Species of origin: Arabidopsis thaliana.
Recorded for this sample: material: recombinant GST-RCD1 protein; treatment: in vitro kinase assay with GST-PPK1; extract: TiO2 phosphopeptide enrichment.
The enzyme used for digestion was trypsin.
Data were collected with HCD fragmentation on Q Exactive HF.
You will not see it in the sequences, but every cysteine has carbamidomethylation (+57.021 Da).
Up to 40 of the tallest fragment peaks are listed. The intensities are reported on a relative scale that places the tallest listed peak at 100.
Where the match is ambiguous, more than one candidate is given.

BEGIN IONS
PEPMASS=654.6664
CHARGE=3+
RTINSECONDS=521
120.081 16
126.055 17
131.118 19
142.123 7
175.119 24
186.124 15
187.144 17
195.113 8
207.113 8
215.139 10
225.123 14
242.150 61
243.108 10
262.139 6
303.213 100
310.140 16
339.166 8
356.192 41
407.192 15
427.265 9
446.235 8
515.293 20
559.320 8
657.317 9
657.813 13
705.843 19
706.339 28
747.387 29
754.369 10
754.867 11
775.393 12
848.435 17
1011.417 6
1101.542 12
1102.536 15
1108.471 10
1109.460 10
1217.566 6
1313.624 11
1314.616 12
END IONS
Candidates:
  LQNVPPPN[Deamidated]GQCQIPDKR, probability 90%
  LQNVPPPNGQCQ[Deamidated]IPDKR, probability 5%
PTMs: deamidation on N8
Elemental formula: C83H136N26O27S
Theoretical neutral mass: 1960.9789 Da
Mass error: -0.8 ppm
Share of listed intensity explained: 65%
Bonds covered: 9 of 16
Observed mass: 1960.977 Da
Fragment annotation for the first candidate: 175.12 y1 +R | 303.21 y2 +K | 515.29 y4 +PD | 1101.54 y9 | 1313.62 y11 +PN[Deamidated] | 657.32 y11++ | 705.84 y12++ +P | 754.37 y13++ +P | 242.15 b2 +LQ | 356.19 b3 +N | 225.12 b2-NH3 | 339.17 b3-NH3 | 195.11 internal-PP | 243.11 internal-QN | 310.14 internal-PPN[Deamidated] | 407.19 internal-PPPN[Deamidated] | 657.81 y11++ M+1 | 706.34 y12++ M+1 | 754.87 y13++ M+1 | 1102.54 y9 M+1